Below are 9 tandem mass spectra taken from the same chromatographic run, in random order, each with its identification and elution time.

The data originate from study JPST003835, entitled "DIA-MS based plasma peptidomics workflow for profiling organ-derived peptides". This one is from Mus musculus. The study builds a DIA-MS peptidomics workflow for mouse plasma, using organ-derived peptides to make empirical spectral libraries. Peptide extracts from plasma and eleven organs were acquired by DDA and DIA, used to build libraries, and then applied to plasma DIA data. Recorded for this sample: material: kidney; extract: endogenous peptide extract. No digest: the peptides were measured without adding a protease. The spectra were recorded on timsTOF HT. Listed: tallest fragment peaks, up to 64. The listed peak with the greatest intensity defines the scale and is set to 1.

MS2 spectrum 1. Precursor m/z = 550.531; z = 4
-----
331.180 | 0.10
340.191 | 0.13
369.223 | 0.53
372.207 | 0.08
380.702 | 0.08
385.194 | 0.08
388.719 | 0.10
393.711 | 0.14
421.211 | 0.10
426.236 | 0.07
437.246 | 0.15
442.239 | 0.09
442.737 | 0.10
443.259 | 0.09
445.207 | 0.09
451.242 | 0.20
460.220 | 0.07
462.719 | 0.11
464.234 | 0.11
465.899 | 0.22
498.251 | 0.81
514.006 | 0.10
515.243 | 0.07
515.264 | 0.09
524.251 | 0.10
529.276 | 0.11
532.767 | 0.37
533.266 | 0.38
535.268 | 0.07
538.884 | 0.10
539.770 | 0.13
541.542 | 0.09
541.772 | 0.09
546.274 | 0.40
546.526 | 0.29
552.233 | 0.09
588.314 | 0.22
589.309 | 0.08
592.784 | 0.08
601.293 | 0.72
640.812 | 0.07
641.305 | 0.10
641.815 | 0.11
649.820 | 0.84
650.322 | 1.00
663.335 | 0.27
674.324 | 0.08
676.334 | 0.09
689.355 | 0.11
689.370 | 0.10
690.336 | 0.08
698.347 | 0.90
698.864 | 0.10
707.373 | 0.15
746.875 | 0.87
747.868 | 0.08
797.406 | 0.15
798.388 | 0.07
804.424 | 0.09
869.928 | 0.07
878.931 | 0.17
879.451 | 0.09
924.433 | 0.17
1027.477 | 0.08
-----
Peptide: KEGKYTPPPHHSGREEPRP
Conf.: 99%
Peak assignments: y3 = 369.22, b7-H2O²⁺ = 393.71, b4-NH3 = 426.24, b8-H2O²⁺ = 442.24, b4 = 443.26, b8²⁺ = 451.24, y8²⁺ = 464.23, y12³⁺ = 465.90, y13³⁺ = 498.25, y9-NH3²⁺ = 524.25, y9²⁺ = 532.77, y9²⁺+i = 533.27, p-NH3⁴⁺ = 546.27, p-NH3⁴⁺+i = 546.53, b5-H2O = 588.31, y10-NH3²⁺ = 592.78, y10²⁺ = 601.29, y11-H2O²⁺ = 640.81, y11-NH3²⁺ = 641.31, y11²⁺ = 649.82, y11²⁺+i = 650.32, b6-H2O = 689.36, b6-NH3 = 690.34, y12²⁺ = 698.35, b6 = 707.37, y13²⁺ = 746.88, y14²⁺ = 797.41, b7 = 804.42, y15-H2O²⁺ = 869.93, y15²⁺ = 878.93
RT: 5.4 min

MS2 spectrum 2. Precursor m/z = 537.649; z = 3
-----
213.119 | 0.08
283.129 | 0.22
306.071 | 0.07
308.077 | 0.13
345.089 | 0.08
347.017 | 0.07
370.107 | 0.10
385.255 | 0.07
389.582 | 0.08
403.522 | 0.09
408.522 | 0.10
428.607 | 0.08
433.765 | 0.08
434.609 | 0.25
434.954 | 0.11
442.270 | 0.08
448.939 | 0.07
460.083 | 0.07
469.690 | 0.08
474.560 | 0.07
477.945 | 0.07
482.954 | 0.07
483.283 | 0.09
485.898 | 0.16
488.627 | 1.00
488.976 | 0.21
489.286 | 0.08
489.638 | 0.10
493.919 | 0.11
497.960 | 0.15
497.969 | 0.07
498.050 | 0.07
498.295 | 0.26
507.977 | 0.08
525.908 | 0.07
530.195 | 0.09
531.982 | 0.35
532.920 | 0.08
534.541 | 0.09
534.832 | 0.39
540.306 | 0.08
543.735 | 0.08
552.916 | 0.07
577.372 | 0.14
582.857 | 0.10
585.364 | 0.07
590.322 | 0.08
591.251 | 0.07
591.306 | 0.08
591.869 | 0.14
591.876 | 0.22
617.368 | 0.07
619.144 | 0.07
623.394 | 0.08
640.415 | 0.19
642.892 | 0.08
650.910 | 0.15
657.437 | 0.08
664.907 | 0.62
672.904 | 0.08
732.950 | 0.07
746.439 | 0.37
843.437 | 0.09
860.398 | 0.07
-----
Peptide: LRKLEKDGKIFYT
Conf.: 99%
Peak assignments: y2 = 283.13, b7²⁺ = 442.27, b9²⁺ = 534.83, b10-NH3²⁺ = 582.86, b5-NH3 = 623.39, b5 = 640.42, b11²⁺ = 664.91, b12²⁺ = 746.44
RT: 12.4 min

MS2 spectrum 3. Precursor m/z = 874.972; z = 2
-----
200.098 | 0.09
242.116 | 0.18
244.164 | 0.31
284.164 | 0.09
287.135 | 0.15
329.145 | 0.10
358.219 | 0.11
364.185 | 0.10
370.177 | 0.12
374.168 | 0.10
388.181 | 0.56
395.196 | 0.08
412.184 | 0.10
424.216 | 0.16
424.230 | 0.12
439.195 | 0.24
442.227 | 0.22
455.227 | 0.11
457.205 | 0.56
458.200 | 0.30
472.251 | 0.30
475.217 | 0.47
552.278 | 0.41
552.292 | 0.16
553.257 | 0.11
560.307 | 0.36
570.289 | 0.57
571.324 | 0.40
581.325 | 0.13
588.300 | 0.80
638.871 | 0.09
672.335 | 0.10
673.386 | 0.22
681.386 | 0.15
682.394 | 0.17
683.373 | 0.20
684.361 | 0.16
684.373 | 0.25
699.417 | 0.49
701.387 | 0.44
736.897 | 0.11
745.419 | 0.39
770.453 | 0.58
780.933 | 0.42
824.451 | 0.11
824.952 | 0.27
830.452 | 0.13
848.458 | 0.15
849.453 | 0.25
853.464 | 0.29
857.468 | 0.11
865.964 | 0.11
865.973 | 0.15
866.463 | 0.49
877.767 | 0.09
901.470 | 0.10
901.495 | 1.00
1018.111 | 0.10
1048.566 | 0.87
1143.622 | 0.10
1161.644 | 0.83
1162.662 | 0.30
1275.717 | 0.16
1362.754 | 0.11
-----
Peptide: TSAQSILFMAKVNNPK
Conf.: 99%
Peak assignments: b3-H2O = 242.12, y2 = 244.16, internal-SAQ = 287.14, b4-H2O = 370.18, internal-SAQS = 374.17, b4 = 388.18, y4-NH3 = 455.23, b5-H2O = 457.21, y4 = 472.25, b5 = 475.22, a6 = 560.31, b6-H2O = 570.29, y5 = 571.32, y10²⁺ = 581.33, b6 = 588.30, a7 = 673.39, y12²⁺ = 681.39, y6-NH3 = 682.39, b7-H2O = 683.37, b7-NH3 = 684.36, y6 = 699.42, b7 = 701.39, y13-NH3²⁺ = 736.90, y13²⁺ = 745.42, y7 = 770.45, y14²⁺ = 780.93, y15²⁺ = 824.45, b8-H2O = 830.45, b8 = 848.46, p-H2O²⁺ = 865.96, p-NH3²⁺ = 866.46, y8 = 901.50, y9 = 1048.57, y10 = 1161.64
RT: 28.8 min

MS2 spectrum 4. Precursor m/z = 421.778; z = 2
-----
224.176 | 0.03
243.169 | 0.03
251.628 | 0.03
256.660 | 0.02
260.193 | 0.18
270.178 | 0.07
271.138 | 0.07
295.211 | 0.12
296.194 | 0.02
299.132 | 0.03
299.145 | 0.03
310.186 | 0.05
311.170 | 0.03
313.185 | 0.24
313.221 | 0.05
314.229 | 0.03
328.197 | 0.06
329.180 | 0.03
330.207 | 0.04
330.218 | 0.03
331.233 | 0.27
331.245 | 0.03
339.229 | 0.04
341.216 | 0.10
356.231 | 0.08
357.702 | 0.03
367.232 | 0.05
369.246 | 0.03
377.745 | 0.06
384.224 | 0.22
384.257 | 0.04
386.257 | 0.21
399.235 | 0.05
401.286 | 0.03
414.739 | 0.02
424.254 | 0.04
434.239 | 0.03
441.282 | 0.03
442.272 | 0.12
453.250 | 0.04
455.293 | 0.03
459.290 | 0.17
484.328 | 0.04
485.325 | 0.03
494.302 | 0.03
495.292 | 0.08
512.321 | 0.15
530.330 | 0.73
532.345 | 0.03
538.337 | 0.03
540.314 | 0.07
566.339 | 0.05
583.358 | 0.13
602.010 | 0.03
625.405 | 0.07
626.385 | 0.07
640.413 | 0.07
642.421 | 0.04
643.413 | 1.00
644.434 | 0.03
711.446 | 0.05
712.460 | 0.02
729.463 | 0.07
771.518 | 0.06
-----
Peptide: AKLAQAKL
Conf.: 99%
Peak assignments: y2-NH3 = 243.17, b5²⁺ = 256.66, y2 = 260.19, internal-AQA = 271.14, b3-H2O = 295.21, b3-NH3 = 296.19, internal-LAQ = 313.19, b3 = 313.22, internal-QAK = 328.20, y3 = 331.23, b7²⁺ = 356.23, b4-NH3 = 367.23, y7-NH3²⁺ = 377.75, internal-LAQA = 384.22, b4 = 384.26, y7²⁺ = 386.26, internal-AQAK = 399.24, y4-H2O = 441.28, y4-NH3 = 442.27, y4 = 459.29, b5-H2O = 494.30, b5-NH3 = 495.29, b5 = 512.32, y5 = 530.33, b6-NH3 = 566.34, b6 = 583.36, y6-NH3 = 626.39, y6 = 643.41, b7 = 711.45, y7 = 771.52
RT: 9.6 min

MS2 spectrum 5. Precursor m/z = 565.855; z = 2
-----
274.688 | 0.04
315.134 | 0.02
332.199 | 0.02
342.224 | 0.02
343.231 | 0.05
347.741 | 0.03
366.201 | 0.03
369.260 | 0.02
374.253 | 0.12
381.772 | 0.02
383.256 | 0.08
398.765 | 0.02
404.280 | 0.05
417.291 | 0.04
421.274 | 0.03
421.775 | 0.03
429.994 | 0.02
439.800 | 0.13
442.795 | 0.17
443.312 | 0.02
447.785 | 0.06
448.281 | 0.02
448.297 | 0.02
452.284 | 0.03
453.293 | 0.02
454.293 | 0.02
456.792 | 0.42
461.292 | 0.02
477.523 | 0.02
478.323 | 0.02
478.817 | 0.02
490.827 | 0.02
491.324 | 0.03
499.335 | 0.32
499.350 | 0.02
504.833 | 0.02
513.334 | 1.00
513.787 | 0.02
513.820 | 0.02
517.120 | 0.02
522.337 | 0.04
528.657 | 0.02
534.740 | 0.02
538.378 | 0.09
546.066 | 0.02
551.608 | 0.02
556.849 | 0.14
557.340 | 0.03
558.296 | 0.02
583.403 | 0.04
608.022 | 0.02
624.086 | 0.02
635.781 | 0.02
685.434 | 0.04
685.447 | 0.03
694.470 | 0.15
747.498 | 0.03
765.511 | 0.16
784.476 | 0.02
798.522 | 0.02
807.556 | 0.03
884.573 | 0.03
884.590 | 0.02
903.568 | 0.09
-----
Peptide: ARPKIKAFLS
Conf.: 99%
Peak assignments: b5-H2O²⁺ = 274.69, internal-AFL = 332.20, b6²⁺ = 347.74, y3 = 366.20, b7-H2O²⁺ = 374.25, b7²⁺ = 383.26, b8-H2O²⁺ = 447.79, b8-NH3²⁺ = 448.28, y8²⁺ = 452.28, b4 = 453.29, b8²⁺ = 456.79, b9²⁺ = 513.33, p-H2O²⁺ = 556.85, p-NH3²⁺ = 557.34, b6 = 694.47, b7-H2O = 747.50, b7 = 765.51, y8 = 903.57
RT: 14.8 min

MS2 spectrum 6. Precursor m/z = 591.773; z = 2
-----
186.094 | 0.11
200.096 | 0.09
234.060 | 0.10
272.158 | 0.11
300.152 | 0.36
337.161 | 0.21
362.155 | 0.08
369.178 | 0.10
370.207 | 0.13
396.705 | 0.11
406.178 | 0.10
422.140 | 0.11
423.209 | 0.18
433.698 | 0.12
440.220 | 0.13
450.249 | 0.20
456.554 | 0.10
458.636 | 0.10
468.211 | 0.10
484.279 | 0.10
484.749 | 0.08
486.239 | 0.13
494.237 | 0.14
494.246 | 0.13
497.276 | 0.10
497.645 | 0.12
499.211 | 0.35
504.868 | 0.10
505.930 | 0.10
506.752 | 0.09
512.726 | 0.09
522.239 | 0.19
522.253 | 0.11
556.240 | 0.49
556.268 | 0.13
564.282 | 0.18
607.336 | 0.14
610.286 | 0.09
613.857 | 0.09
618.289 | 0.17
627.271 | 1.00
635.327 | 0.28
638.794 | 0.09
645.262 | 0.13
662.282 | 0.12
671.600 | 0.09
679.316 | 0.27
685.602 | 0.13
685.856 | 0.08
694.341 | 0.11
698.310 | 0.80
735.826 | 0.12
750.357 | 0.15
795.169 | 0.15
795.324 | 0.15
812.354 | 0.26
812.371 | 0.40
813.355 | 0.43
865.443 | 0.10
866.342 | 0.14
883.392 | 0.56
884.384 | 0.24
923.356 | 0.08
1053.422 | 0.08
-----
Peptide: DALANAAGHLDD
Conf.: 99%
Peak assignments: a3 = 272.16, b3 = 300.15, internal-AAGH = 337.16, y3 = 362.16, internal-ALAN = 370.21, b5-NH3 = 468.21, y4 = 499.21, y5 = 556.24, b6 = 556.27, b7-NH3 = 610.29, y6 = 627.27, y7 = 698.31, y8-NH3 = 795.32, y8 = 812.35, y9 = 883.39
RT: 18.3 min

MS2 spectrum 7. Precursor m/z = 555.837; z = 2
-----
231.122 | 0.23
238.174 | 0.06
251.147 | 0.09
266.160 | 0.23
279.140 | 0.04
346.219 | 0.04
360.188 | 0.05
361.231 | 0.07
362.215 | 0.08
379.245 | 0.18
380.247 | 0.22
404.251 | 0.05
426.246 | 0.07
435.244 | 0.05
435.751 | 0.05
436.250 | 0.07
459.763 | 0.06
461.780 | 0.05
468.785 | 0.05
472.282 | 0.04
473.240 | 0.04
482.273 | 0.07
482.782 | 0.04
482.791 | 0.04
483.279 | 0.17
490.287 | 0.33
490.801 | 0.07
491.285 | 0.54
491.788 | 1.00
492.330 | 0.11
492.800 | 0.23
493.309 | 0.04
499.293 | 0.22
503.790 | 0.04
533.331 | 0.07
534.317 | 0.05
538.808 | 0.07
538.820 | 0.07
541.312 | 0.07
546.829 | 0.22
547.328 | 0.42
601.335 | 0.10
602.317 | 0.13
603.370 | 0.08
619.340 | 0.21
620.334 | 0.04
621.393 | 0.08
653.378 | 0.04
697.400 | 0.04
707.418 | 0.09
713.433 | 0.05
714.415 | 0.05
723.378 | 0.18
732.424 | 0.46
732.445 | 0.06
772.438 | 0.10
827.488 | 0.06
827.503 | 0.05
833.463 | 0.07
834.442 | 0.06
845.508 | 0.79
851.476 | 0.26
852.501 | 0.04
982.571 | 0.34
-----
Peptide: KHLLQSGSKL
Conf.: 99%
Peak assignments: b2 = 266.16, internal-SGSK = 360.19, b3-H2O = 361.23, b3-NH3 = 362.22, b3 = 379.25, y4 = 404.25, b8²⁺ = 426.25, y9-H2O²⁺ = 482.78, y9-NH3²⁺ = 483.28, b9²⁺ = 490.29, y5 = 491.29, y9²⁺ = 491.79, b4 = 492.33, p-H2O²⁺ = 546.83, p-NH3²⁺ = 547.33, y6-H2O = 601.34, y6-NH3 = 602.32, y6 = 619.34, b6 = 707.42, y7-H2O = 714.42, y7 = 732.42, y8-H2O = 827.50, b8-H2O = 833.46, b8-NH3 = 834.44, y8 = 845.51, b8 = 851.48, y9 = 982.57
RT: 7.7 min

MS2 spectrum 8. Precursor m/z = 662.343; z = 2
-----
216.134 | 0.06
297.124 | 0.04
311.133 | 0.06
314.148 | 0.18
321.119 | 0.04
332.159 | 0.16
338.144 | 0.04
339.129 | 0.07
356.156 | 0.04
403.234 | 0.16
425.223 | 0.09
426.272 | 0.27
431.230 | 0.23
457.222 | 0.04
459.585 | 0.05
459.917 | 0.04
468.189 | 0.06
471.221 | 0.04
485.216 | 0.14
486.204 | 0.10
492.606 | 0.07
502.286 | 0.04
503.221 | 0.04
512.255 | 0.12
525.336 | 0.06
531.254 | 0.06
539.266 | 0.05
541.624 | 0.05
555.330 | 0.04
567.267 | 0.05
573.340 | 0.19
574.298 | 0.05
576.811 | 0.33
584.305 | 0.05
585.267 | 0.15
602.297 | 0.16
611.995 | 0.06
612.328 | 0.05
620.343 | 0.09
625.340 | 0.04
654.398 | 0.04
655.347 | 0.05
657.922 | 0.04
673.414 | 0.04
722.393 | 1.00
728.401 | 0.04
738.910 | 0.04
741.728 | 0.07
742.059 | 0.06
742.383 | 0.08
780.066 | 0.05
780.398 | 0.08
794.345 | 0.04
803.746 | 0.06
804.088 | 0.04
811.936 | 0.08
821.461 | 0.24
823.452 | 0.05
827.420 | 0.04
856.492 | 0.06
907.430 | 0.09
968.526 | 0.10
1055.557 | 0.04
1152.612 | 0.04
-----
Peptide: GNPSFVPLSKFM
Conf.: 99%
Peak assignments: internal-SK = 216.13, y2 = 297.12, internal-PSF = 332.16, b4-H2O = 338.14, b4-NH3 = 339.13, b4 = 356.16, y3 = 425.22, internal-PLSK = 426.27, internal-PSFV = 431.23, b5-H2O = 485.22, b5-NH3 = 486.20, b5 = 503.22, y4 = 512.26, internal-PLSKF = 573.34, a6 = 574.30, y10²⁺ = 576.81, b6-NH3 = 585.27, b6 = 602.30, y5 = 625.34, y6 = 722.39, y7 = 821.46, y8 = 968.53, y9 = 1055.56, y10 = 1152.61
Probably co-isolated: NAAGHLDDLPGALSALSDLH [z=3] - b4 = 314.15, y4 = 471.22, y5 = 584.31, y6 = 655.35, b8 = 794.35, b9 = 907.43
RT: 41.2 min

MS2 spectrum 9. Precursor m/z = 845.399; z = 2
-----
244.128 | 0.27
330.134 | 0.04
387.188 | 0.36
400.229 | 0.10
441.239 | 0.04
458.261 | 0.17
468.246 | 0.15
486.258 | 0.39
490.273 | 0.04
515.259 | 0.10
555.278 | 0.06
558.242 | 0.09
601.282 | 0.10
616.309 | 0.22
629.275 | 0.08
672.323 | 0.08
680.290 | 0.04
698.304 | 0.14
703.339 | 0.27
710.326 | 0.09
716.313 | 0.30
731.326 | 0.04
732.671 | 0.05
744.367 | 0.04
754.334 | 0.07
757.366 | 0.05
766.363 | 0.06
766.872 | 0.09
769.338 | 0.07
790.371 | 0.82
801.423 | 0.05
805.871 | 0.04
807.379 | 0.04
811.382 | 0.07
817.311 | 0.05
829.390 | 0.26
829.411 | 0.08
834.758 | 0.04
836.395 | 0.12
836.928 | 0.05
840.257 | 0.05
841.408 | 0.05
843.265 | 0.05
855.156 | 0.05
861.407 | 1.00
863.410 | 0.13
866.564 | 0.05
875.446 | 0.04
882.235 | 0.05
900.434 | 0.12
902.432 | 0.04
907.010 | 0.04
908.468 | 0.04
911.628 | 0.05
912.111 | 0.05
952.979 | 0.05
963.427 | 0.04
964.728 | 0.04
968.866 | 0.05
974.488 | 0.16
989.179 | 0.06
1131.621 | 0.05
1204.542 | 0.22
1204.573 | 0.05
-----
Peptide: SALDVDDIASSTDRPQ
Conf.: 99%
Peak assignments: y2 = 244.13, b4 = 387.19, y3 = 400.23, a5 = 458.26, b5-H2O = 468.25, b5 = 486.26, y4 = 515.26, b6 = 601.28, y5 = 616.31, b7-H2O = 698.30, y6 = 703.34, b7 = 716.31, y14-H2O²⁺ = 757.37, y14²⁺ = 766.36, y7 = 790.37, b8-H2O = 811.38, b8 = 829.39, p-H2O²⁺ = 836.40, y8 = 861.41, b9 = 900.43, y9 = 974.49, y11 = 1204.54
RT: 24.0 min